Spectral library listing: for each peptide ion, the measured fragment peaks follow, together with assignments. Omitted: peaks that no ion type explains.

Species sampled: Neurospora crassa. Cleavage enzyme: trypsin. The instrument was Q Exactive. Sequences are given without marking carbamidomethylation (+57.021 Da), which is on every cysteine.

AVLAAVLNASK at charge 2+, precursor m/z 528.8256
129.10 <32> = y(1)-H2O,
130.09 <9> = y(1)-NH3,
143.12 <100> = a(2),
147.11 <17> = y(1),
157.13 <28> = internal-LA-CO,
171.11 <76> = b(2),
185.13 <25> = internal-LA,
185.16 <7> = internal-VL-CO,
213.16 <7> = internal-VL,
228.13 <19> = internal-LN,
234.15 <16> = y(2),
242.15 <22> = internal-AAV,
256.17 <22> = internal-LAA,
284.20 <26> = b(3),
299.17 <8> = internal-LNA,
305.18 <16> = y(3),
327.20 <10> = internal-VLN,
327.24 <8> = a(4),
355.23 <14> = b(4),
402.20 <7> = y(4)-NH3,
419.23 <32> = y(4),
515.28 <6> = y(5)-NH3,
532.31 <32> = y(5),
631.38 <17> = y(6),
702.42 <35> = y(7),
773.45 <28> = y(8),
886.54 <13> = y(9)
Estimated confidence: 0.99

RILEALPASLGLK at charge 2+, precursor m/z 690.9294
112.09 <13> = immonium R-NH3,
129.10 <81> = y(1)-H2O,
130.09 <63> = y(1)-NH3,
147.11 <100> = y(1),
238.12 <28> = internal-PAS-H2O,
256.13 <26> = internal-PAS,
258.15 <10> = internal-SLG,
260.20 <24> = y(2),
317.22 <64> = y(3),
430.30 <14> = y(4),
512.32 <15> = b(4),
517.34 <15> = y(5),
566.33 <9> = b(5)-NH3,
583.36 <18> = b(5),
668.45 <26> = a(6),
679.41 <9> = b(6)-NH3,
682.42 <13> = p-NH3^2,
685.43 <25> = y(7),
696.44 <100> = b(6),
836.53 <10> = a(8),
864.54 <29> = b(8),
923.57 <17> = a(9),
933.56 <24> = b(9)-H2O,
934.54 <13> = b(9)-NH3,
951.56 <45> = b(9),
1036.65 <39> = a(10),
1064.64 <10> = b(10),
1093.68 <17> = y(11)-H2O,
1121.67 <74> = b(11),
1206.76 <46> = y(12)-H2O,
1234.76 <20> = b(12)
Estimated confidence: 0.99

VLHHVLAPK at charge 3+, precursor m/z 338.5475
110.07 <94> = immonium H,
129.10 <100> = y(1)-H2O,
130.09 <51> = y(1)-NH3,
147.11 <33> = y(1),
185.16 <20> = a(2),
226.16 <24> = y(2)-H2O,
244.17 <77> = y(2),
315.20 <38> = y(3),
332.21 <12> = b(3)-H2O,
350.22 <22> = b(3),
388.21 <10> = internal-LHH,
401.24 <6> = y(7)^2,
421.26 <12> = internal-HVLA,
487.28 <12> = b(4),
664.42 <8> = y(6)
Estimated confidence: 0.99

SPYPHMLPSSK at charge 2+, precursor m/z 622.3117
110.07 <33> = immonium H,
129.10 <67> = y(1)-H2O,
130.09 <26> = y(1)-NH3,
136.08 <100> = immonium Y,
147.11 <29> = y(1),
157.10 <55> = a(2),
185.09 <64> = b(2),
207.12 <9> = internal-PH-CO,
216.13 <10> = y(2)-H2O,
233.13 <16> = internal-PY-CO,
234.15 <18> = y(2),
235.12 <65> = internal-PH,
261.12 <8> = internal-PY,
269.11 <13> = internal-HM,
321.18 <10> = y(3),
330.14 <13> = b(3)-H2O,
348.15 <15> = b(3),
366.16 <19> = internal-PHM,
382.19 <10> = internal-HML,
400.21 <30> = y(7)^2,
418.23 <67> = y(4),
448.74 <15> = y(8)^2,
479.25 <22> = internal-PHML,
529.22 <3> = internal-YPHM,
531.31 <16> = y(5),
582.26 <3> = b(5),
662.36 <23> = y(6),
713.30 <4> = b(6),
799.41 <13> = y(7),
826.38 <8> = b(7),
878.44 <4> = y(8)-H2O,
896.47 <31> = y(8),
1059.53 <3> = y(9)
Estimated confidence: 0.99